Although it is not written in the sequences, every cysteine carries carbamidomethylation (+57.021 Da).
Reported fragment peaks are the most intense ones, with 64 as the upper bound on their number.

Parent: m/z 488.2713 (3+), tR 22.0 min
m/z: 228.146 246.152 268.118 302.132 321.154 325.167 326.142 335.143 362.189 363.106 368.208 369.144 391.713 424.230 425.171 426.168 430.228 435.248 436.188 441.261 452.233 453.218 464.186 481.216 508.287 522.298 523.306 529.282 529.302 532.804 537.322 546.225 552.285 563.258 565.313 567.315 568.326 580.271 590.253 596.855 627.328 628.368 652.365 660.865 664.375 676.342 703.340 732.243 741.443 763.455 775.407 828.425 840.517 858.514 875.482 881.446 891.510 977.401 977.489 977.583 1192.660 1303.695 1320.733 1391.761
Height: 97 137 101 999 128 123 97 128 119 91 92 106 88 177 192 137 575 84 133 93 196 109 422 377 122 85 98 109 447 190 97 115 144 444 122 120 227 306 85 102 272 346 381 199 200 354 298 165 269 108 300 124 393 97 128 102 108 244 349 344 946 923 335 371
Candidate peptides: {"AAQGASHVIVVKPGE": "99%"}
Modified residues: none | Molecular formula: C64H107N19O20 | Calculated monoisotopic mass: 1461.7940 Da | Error: -1.3 ppm | Explained intensity: 47% | Bond coverage: 12 of 14 | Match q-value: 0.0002 | From protein: FeS assembly protein SufD (sufD, A0A0H3C7S9) | Residues: 88-102 | Species: Caulobacter vibrioides | Order taken from the database: P13-E15
Annotated peaks: 302.13 y3 | 430.23 y4 | 529.30 y5 | 628.37 y6 | 741.44 y7 | 840.52 y8 | 977.58 y9 | 532.80 y10^2 | 568.33 y11^2 | 1192.66 y12 | 1320.73 y13 | 660.87 y13^2 | 1391.76 y14 | 1303.70 y13-17 | 652.37 y13-17^2 | 508.29 b11-18^2

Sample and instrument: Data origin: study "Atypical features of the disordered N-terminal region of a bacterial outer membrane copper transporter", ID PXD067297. Organism: Caulobacter vibrioides NA1000. Experimental condition: strain: NA1000; medium: PYE. Proteolysis: trypsin. Acquisition was done on timsTOF Pro.